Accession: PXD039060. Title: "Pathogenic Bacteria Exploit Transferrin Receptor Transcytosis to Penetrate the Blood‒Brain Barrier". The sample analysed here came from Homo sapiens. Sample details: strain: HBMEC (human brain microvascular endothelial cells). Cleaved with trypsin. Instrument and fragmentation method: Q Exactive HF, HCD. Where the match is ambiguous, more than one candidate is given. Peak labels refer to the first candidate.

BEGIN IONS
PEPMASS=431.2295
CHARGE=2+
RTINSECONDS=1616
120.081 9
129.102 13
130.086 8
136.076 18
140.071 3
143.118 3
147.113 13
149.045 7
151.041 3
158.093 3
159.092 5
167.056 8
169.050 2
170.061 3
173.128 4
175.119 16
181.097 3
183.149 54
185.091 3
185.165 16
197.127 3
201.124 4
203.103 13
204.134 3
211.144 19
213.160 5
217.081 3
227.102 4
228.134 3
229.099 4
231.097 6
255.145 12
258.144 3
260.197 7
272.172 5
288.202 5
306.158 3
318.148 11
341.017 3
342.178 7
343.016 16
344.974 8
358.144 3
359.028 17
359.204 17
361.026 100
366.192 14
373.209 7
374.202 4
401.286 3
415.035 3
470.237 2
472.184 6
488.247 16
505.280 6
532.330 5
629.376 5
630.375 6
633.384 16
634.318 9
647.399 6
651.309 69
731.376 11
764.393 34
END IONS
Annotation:
mz,ion
175.12,y1 +R
272.17,y2 +P
359.20,y3 +S
488.25,y4 +E
651.31,y5 +Y
764.39,y6 +L
211.14,b2 +PL
158.09,y1-NH3
255.15,y2-NH3
342.18,y3-NH3
470.24,y4-H2O
183.15,a2
136.08,Y immonium
Putative peptide: PLYESPR (confidence 99%)
PTMs: none | Elemental formula: C39H60N10O12 | Theoretical neutral mass: 860.4392 Da | Precursor error: +6.1 ppm | Share of listed intensity explained: 39% | Cleavages seen: 6 of 6 | From protein: DNA damage-binding protein 1 (DDB1, Q16531) | Species: Homo sapiens | Observed mass: 860.444 Da | Termini: one end was not made by the enzyme | Residues whose order the peaks leave open: none